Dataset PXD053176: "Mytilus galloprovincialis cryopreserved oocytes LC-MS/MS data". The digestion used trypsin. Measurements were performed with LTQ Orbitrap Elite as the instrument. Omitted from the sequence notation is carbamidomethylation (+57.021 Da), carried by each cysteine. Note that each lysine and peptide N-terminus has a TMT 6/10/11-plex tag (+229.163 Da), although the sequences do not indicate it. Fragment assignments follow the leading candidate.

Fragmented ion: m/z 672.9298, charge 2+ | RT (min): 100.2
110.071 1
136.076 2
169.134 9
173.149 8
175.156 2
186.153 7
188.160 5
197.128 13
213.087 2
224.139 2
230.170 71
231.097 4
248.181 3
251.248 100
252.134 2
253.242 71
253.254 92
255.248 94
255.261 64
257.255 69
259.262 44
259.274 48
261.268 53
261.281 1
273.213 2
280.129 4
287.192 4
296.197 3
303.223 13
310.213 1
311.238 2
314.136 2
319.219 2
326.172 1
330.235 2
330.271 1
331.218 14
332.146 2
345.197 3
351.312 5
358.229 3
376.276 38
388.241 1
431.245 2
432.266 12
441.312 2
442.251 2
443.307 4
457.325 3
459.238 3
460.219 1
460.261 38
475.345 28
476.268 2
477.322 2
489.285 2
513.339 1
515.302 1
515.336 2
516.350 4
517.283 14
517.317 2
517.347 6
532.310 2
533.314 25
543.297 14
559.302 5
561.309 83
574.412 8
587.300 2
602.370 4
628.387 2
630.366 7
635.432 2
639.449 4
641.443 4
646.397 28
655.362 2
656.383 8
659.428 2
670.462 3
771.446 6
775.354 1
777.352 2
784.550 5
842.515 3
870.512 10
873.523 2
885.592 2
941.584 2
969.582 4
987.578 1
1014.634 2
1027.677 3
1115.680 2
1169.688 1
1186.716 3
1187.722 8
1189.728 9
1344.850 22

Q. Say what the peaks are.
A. b3 = 561.309, tag ion = 230.170, y1 = 376.276, b2 = 460.261, y2 = 475.345, a3 = 533.314, parent = 1344.850, b3-H2O = 543.297, b1 = 331.218, a1 = 303.223, a2 = 432.266, b6 = 870.512, y3 = 574.412, b4-H2O = 656.383, b5 = 771.446, y5 = 784.550, b7 = 969.582, y6²⁺ = 443.307, int. PVV = 296.197, a6 = 842.515, b2-H2O = 442.251, y6 = 885.592, y7 = 1014.634, a7 = 941.584, int. IPV = 310.213

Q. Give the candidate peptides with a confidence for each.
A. TETIPVVK (99%)

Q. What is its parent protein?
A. Hemicentin (MGAL_10B047027, A0A8B6FU41), residues 2689 to 2696.